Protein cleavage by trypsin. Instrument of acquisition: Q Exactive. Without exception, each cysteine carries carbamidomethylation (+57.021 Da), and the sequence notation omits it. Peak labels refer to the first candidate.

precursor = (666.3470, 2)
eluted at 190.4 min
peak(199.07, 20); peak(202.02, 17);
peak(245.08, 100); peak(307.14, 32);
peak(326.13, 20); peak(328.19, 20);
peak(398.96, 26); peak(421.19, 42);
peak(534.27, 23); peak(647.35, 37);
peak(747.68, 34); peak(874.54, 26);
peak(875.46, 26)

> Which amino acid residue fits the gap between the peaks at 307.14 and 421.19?
The gap equals 114.05 and corresponds to asparagine (N), which has a residue mass of 114.04.

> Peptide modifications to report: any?
The answer is no.

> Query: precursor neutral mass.
1330.679 Da, the result of (m/z minus 1.00728) times 2.

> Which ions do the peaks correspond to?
{"307.14": "y2 +CK", "421.19": "y3 +N", "534.27": "y4 +L", "647.35": "y5 +L", "875.46": "y7 +DI", "245.08": "b2 +ED", "326.13": "b3-H2O", "328.19": "internal DVL"}

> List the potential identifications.
EDVLDILLNCK [99%]